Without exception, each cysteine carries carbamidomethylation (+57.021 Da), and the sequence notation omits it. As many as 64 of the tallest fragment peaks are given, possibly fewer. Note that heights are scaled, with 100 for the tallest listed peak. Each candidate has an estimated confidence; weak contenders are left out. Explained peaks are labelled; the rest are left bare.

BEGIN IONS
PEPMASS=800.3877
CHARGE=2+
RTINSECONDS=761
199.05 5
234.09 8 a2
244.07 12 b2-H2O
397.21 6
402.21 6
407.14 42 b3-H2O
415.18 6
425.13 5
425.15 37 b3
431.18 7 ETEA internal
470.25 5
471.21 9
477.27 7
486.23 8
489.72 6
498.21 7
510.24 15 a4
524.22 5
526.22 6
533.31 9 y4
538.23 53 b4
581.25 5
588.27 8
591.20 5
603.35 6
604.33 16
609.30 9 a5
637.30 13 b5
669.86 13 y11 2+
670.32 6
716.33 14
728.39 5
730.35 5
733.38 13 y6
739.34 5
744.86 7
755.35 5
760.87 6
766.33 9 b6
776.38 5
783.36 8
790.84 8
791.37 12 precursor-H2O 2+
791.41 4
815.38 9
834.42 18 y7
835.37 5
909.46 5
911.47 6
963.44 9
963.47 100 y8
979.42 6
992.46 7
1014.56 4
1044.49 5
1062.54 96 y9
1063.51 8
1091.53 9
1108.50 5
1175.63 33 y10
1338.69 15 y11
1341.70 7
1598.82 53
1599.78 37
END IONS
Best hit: CTYIVETEAWVTK
Probability correct: 0.99
Modified residues: only the fixed ones
Theoretical neutral mass: 1598.7650 Da
Precursor error: -2.6 ppm
Bond coverage: 7 of 12
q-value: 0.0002
Source protein: Cystatin-12 (Cst12, Q9DAN8)
Protein's organism: Mus musculus
Neutral mass: 1598.761 Da

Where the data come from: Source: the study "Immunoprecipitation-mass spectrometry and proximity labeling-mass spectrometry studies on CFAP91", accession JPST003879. The sample is from Mus musculus. Recorded for this sample: method: nanoLC-MS/MS, timsTOF Pro. Protease used: trypsin.